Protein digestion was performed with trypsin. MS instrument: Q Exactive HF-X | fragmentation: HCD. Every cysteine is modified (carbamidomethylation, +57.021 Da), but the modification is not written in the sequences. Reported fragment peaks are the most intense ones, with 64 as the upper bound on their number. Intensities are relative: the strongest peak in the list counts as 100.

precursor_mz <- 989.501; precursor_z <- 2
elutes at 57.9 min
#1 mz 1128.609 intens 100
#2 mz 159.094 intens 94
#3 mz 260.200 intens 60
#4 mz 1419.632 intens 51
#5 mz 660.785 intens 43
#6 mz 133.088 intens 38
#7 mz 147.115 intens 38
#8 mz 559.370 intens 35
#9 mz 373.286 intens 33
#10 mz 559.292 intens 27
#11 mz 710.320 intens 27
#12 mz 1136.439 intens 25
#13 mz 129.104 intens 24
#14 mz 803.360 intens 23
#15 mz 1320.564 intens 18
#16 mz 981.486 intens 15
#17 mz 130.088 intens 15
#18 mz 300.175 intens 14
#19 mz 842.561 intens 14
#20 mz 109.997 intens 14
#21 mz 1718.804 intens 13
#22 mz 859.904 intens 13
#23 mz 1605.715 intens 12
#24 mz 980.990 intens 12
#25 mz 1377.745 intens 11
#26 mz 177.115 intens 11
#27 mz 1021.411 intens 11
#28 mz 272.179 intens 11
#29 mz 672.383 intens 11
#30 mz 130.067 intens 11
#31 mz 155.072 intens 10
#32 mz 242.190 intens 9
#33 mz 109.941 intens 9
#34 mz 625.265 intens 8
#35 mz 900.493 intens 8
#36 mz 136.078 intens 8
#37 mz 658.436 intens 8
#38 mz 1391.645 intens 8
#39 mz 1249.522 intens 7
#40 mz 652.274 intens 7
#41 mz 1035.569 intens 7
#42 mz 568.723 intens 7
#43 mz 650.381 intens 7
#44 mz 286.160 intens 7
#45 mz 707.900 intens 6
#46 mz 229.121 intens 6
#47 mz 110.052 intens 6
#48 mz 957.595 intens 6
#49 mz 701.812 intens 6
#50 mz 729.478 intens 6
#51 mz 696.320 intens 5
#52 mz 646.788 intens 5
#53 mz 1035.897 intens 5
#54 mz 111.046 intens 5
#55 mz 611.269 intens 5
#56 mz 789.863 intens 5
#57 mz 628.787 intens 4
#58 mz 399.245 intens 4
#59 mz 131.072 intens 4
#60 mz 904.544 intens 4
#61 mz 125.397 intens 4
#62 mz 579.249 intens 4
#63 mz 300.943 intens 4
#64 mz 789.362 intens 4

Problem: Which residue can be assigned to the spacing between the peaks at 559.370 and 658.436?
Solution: Delta = 99.066; match: valine (V) (residue mass 99.068).

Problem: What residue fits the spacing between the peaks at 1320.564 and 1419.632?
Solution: It works out to 99.068, which fits valine (V) (residue mass 99.068).

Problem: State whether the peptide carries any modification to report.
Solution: None.

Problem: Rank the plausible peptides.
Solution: {"YGNNDDRADDIAVWLLK": 0.99}

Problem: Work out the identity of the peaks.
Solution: 129.104: y1-H2O, 130.088: y1-NH3, 136.078: imm. Y, 147.115: y1, 159.094: imm. W, 229.121: DI internal, 242.190: y2-H2O, 260.200: y2, 272.179: WL-CO internal, 286.160: VW internal, 300.175: WL internal, 373.286: y3, 399.245: VWL internal, 559.370: y4, 568.723: b10^2+, 625.265: b11^2+, 650.381: y11^2+, 652.274: b12-NH3^2+, 658.436: y5, 660.785: b12^2+, 701.812: b13-NH3^2+, 707.900: y12^2+, 710.320: b13^2+, 729.478: y6, 803.360: b14^2+, 842.561: y7, 859.904: b15^2+, 957.595: y8, 980.990: prec-NH3^2+, 981.486: prec-NH3^2+ iso1, 1021.411: b9, 1136.439: b10, 1249.522: b11, 1320.564: b12, 1391.645: a13, 1419.632: b13, 1605.715: b14, 1718.804: b15

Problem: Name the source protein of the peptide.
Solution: Formate acetyltransferase (pflB, A0A2X0QM41, Brochothrix thermosphacta), residues 567 to 583 (other genes whose proteins hold it: 1).

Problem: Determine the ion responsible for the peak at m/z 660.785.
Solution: mz=660.785; ion=b12^2+; description=the first 12 residues (YGNNDDRADDIA), charge 2+

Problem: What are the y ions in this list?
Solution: y1, y2, y3, y4, y5, y6, y7, y8, y11 and y12.

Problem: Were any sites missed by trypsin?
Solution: 1, after R7.